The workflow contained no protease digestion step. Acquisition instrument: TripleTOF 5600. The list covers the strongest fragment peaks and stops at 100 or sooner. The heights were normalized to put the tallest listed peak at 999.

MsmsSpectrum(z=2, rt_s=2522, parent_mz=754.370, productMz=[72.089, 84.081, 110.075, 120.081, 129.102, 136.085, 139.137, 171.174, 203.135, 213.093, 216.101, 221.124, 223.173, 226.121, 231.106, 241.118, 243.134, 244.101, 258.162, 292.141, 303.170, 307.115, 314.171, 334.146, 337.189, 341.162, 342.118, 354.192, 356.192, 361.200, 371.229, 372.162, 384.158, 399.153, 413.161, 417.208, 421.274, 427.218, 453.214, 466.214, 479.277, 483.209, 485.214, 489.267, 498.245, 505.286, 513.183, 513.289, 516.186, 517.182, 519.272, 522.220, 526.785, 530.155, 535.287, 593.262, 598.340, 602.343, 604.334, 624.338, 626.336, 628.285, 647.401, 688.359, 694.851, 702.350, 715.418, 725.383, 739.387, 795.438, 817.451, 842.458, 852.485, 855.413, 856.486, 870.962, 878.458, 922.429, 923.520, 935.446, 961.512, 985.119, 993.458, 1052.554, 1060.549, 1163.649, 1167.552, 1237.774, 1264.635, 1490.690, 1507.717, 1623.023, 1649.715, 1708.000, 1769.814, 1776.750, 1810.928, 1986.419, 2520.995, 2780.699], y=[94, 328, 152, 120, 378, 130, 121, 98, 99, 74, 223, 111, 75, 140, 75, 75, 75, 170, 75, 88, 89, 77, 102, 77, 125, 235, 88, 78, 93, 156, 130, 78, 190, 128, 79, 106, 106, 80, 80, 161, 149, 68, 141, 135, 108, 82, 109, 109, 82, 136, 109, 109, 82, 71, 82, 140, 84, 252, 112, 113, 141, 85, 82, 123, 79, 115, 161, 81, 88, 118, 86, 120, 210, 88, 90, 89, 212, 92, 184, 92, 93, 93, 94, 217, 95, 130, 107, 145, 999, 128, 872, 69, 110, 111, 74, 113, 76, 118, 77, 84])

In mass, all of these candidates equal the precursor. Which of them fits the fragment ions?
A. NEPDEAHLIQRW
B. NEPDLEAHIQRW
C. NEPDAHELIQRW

A, sequence NEPDEAHLIQRW.

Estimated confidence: high
Assignments:
a2 216.101
y2 361.200
y8++ 526.785
y4 602.343
y5 715.418
y6 852.485
y7 923.520
y8 1052.554
y10 1264.635